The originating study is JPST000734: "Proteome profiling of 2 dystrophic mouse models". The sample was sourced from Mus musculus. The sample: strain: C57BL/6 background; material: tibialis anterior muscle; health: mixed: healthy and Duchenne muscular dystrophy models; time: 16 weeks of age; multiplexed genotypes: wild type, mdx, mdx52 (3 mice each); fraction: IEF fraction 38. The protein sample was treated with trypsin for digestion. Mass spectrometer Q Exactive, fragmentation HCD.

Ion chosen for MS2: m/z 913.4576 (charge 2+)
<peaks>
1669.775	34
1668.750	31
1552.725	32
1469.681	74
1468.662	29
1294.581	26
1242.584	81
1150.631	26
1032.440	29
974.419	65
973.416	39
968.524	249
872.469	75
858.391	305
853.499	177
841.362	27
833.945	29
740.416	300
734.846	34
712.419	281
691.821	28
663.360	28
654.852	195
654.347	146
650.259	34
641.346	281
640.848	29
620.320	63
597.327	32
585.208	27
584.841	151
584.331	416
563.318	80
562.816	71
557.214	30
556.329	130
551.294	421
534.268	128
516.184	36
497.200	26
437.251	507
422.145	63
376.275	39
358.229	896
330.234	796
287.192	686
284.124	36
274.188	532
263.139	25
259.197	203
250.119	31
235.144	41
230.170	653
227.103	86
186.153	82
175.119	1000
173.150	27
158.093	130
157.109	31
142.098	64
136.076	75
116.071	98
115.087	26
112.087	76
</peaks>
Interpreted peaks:
m/z 112.087: imm R-NH3
m/z 136.076: imm Y
m/z 157.109: y1-H2O
m/z 158.093: y1-NH3
m/z 175.119: y1
m/z 227.103: internal-PE
m/z 230.170: whole tag
m/z 235.144: internal-YV-CO
m/z 259.197: a1
m/z 263.139: internal-YV
m/z 274.188: y2
m/z 284.124: internal-PEG
m/z 287.192: b1
m/z 330.234: a2
m/z 358.229: b2
m/z 422.145: internal-RC[Trioxidation]N
m/z 437.251: y3
m/z 534.268: y4-NH3
m/z 551.294: y4
m/z 556.329: a4
m/z 562.816: b9++
m/z 563.318: b9++ M+1
m/z 584.331: b4
m/z 585.208: internal-RC[Trioxidation]NY
m/z 641.346: b5
m/z 712.419: a6
m/z 734.846: y12++
m/z 740.416: b6
m/z 841.362: y6-NH3
m/z 853.499: b7
m/z 858.391: y6
m/z 968.524: b8
m/z 973.416: y7
m/z 1242.584: y10
m/z 1552.725: b12
Matches:
- [TMT6plex]-GAPEGVIDRC[Trioxidation]NYVR (90%)
PTMs: a TMT 6/10/11-plex tag on the N-terminus and trioxidation on C10
Elemental formula: C73[13C]4H125N22[15N]O26S
Theoretical neutral mass: 1824.8991 Da
Precursor mass error: +0.8 ppm
Intensity explained: 85%
Source protein: Sarcoplasmic/endoplasmic reticulum calcium ATPase 1 (Atp2a1, Q8R429)
Residues: 516-529
Neutral mass: 1824.901 Da
Order not shown by the fragments: P3-E4